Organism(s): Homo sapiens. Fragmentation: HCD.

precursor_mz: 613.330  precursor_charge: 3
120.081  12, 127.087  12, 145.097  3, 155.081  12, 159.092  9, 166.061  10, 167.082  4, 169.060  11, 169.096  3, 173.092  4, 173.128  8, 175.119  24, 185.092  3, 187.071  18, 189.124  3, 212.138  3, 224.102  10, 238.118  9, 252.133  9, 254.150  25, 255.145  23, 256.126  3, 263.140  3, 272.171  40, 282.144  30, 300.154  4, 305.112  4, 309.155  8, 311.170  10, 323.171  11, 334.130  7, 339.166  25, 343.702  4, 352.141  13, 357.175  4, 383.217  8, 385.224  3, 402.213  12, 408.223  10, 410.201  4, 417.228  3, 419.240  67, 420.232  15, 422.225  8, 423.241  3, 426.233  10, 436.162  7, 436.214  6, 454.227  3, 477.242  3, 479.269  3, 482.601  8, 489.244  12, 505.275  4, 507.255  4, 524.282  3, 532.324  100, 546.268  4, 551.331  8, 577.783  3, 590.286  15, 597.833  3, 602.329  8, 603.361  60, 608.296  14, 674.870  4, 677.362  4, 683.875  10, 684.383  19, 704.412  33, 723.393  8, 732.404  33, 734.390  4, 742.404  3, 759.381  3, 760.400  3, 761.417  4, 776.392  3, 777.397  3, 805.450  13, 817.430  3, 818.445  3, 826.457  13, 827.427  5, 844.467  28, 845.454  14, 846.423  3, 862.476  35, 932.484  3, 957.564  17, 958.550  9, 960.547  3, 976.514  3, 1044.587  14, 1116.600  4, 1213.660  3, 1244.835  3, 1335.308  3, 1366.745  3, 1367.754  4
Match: EGLGPPGPASLGTTALFPR
ID confidence: high
Modifications: none; Theoretical neutral mass: 1836.9734 Da; Species: Homo sapiens
Fragment assignments: 175.119 = y(1) | 272.171 = y(2) | 419.240 = y(3) | 532.324 = y(4) | 603.361 = y(5) | 704.412 = y(6) | 805.450 = y(7) | 862.476 = y(8) | 826.457 = y(17)^2 | 187.071 = b(2) | 300.154 = b(3) | 357.175 = b(4) | 454.227 = b(5) | 608.296 = b(7) | 776.392 = b(9) | 976.514 = b(11) | 255.145 = y(2)-NH3 | 402.213 = y(3)-NH3 | 343.702 = y(6)-H2O^2 | 844.467 = y(8)-H2O | 845.454 = y(8)-NH3 | 957.564 = y(9)-H2O | 1044.587 = y(10)-H2O | 1116.600 = y(11)-NH3 | 1213.660 = y(12)-NH3 | 1366.745 = y(14)-H2O | 683.875 = y(14)-H2O^2 | 732.404 = y(15)-H2O^2 | 761.417 = y(16)-NH3^2 | 169.060 = b(2)-H2O | 282.144 = b(3)-H2O | 339.166 = b(4)-H2O | 436.214 = b(5)-H2O | 590.286 = b(7)-H2O | 426.233 = a(5) | 127.087 = internal GP-CO | 145.097 = internal TA-CO | 155.081 = internal GP | 169.096 = internal PA | 173.092 = internal TA | 238.118 = internal PAS-H2O | 252.133 = internal GPP | 256.126 = internal PAS | 309.155 = internal GPPG | 323.171 = internal PGPA | 410.201 = internal PGPAS | 507.255 = internal PPGPAS | 120.081 = Imm-F | 777.397 = b(9) 13C | 1367.754 = y(14)-H2O 13C